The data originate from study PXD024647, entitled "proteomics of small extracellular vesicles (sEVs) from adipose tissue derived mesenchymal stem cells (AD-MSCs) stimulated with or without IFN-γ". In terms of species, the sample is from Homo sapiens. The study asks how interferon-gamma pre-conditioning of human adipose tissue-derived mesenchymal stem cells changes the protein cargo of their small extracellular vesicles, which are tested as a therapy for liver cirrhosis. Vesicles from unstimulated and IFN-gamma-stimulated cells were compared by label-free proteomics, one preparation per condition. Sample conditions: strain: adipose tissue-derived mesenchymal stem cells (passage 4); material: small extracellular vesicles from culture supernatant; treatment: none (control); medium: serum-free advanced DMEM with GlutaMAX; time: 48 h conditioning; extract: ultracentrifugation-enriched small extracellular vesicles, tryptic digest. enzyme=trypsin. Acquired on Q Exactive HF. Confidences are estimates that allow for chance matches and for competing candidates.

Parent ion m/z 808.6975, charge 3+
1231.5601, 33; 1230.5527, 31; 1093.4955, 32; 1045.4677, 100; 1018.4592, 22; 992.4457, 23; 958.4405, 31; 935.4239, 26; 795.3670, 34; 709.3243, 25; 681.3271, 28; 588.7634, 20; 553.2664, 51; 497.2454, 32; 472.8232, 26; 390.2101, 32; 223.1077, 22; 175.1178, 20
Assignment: RPGGEPS[Formyl]PEGTTGQSYNQYSQR
Assignment confidence: likely
Alternatives: [Formyl]-RPGGEPSPEGTTGQSYNQYSQR (long shot)
The peaks do not settle the modification site.
Protein: Fibronectin (FN1, P02751); Position in protein: 2426-2447; Taxon: Homo sapiens; Measured neutral mass: 2423.071 Da
Peaks accounted for (first sequence): 175.1178 = y(1)+, 390.2101 = y(3)+, 553.2664 = y(4)+, 681.3271 = y(5)+, 795.3670 = y(6)+, 958.4405 = y(7)+, 1045.4677 = y(8)+, 1230.5527 = y(10)+, 497.2454 = b(5)+, 709.3243 = b(7)+, 935.4239 = b(9)+, 992.4457 = b(10)+, 1093.4955 = b(11)+, 588.7634 = b(12)-H2O++, 1231.5601 = y(10)+ 13C